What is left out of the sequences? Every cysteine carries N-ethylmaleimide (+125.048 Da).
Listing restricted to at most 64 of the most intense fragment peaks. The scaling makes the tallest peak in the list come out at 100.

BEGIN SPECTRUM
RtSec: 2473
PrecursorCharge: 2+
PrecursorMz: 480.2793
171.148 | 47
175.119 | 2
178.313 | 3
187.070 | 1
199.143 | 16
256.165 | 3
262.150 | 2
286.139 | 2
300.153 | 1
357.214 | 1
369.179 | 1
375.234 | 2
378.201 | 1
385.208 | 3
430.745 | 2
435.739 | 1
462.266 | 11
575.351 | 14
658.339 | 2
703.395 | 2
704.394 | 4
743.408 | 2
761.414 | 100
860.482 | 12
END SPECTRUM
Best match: VVGEISISR, almost certain, 99%
Chemical formula: C41H74N12O14 | Calculated monoisotopic mass: 958.5447 Da | Explained intensity: 96% | Bond coverage: 8 of 8 | Measured neutral mass: 958.544 Da | Stretches of unproven order: none
Explained peaks: 171.148 = a2 | 175.119 = y1 | 187.070 = int(GE) | 199.143 = b2 | 256.165 = b3 | 262.150 = y2 | 286.139 = int(VGE) | 300.153 = int(GEI) | 357.214 = a4 | 375.234 = y3 | 385.208 = b4 | 430.745 = y8^2 | 462.266 = y4 | 575.351 = y5 | 704.394 = y6 | 743.408 = y7-18 | 761.414 = y7 | 860.482 = y8

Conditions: Species in the dataset: Yarrowia lipolytica and Rhodotorula toruloides. Recorded for this sample: strain: IFO0880; material: cells; method: label-free data-dependent acquisition, Orbitrap Fusion Lumos. Protease used: trypsin. For these spectra the fragmentation method was HCD.